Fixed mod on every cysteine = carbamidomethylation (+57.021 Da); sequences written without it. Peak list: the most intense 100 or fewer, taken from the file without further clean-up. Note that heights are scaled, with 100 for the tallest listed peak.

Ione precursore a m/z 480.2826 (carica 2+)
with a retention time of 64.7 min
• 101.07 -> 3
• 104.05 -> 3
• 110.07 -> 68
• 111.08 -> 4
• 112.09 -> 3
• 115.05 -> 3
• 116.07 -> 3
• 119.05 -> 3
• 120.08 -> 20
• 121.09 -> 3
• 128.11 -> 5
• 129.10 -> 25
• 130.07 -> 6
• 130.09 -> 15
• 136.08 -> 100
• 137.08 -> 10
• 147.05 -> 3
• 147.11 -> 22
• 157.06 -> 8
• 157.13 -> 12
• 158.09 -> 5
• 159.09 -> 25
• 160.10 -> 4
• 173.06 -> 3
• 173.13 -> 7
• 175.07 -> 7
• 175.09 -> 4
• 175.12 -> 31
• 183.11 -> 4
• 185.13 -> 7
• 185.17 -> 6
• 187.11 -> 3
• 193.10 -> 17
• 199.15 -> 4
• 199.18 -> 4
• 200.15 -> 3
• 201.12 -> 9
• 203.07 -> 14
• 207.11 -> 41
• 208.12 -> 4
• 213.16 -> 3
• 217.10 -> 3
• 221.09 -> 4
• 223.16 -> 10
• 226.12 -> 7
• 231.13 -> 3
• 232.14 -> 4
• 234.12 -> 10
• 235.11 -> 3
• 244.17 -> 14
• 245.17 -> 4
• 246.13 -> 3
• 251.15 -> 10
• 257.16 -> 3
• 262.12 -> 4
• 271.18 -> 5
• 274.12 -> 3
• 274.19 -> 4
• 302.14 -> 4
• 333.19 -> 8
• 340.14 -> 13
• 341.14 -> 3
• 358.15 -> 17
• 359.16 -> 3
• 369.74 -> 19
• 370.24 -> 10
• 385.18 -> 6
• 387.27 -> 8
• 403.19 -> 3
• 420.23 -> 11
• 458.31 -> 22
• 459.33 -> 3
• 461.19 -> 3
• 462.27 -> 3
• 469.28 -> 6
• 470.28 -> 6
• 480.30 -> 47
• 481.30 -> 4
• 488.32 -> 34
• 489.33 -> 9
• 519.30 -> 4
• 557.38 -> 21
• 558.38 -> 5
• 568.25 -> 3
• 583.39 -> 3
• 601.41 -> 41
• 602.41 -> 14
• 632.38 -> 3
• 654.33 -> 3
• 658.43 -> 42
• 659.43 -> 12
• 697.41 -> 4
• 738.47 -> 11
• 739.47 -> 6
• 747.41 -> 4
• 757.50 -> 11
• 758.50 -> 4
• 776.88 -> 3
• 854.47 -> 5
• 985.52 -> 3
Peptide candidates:
  SDVTVALVR (prob. 99%)
Molecular formula: C41H74N12O14; Calculated mass: 958.5447 Da; Mass error: +6.1 ppm; Share of listed intensity explained: 19%; Bonds covered: 7 of 8; Protein: Probable Ufm1-specific protease 2 (A0A8R2LZN5); Taxon: Bombyx mori; Neutral mass: 958.551 Da
Peaks accounted for: 175.12 (y1), 274.19 (y2), 387.27 (y3), 458.31 (y4), 557.38 (y5), 658.43 (y6), 757.50 (y7), 203.07 (b2), 302.14 (b3), 403.19 (b4), 158.09 (y1-NH3), 257.16 (y2-NH3), 385.18 (b4-H2O), 175.07 (a2), 112.09 (imm. R-NH3), 558.38 (y5 isotope), 659.43 (y6 isotope), 758.50 (y7 isotope)

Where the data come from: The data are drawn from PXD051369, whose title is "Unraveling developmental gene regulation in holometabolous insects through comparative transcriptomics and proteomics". This one is from Bombyx mori. Developmental time course of the silkworm Bombyx mori covering egg, larval, pupal and adult stages, profiled by paired proteomics and 3' RNA-seq from the same whole-animal samples. Five pooled replicates per timepoint were measured by label-free single-shot proteomics to characterise stage-specific protein dynamics and compare them with transcripts and with Drosophila melanogaster. Experimental condition: material: whole animal; time: egg, freshly laid (white); stage: egg. The proteins underwent trypsin digestion. MS/MS on Orbitrap Exploris 480, fragmentation by HCD.